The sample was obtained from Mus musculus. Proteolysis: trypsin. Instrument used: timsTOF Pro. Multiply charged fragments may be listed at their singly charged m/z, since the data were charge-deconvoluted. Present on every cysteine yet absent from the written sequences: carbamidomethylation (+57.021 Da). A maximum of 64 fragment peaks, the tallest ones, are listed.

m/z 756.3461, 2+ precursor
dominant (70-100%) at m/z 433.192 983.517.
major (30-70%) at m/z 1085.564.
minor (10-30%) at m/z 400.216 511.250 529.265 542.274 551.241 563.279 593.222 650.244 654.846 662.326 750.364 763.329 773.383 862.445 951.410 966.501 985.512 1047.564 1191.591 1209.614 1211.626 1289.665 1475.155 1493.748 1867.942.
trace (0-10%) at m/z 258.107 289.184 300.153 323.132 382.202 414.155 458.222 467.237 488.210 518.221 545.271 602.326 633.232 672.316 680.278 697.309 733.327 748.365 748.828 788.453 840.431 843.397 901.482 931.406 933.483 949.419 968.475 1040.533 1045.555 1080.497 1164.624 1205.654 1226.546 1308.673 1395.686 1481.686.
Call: SIAQYWLGCPTSE [99%]
PTMs: only the fixed ones
Precursor mass error: +0.9 ppm
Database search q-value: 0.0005
Species: Mus musculus
Order taken from the database: S1-Q4, P10-E13
Fragment ions:
| m/z | ion |
|---|---|
| 400.216 | b4 |
| 433.192 | y4 |
| 545.271 | b5-H2O |
| 563.279 | b5 |
| 593.222 | y5 |
| 650.244 | y6 |
| 763.329 | y7 |
| 862.445 | b7 |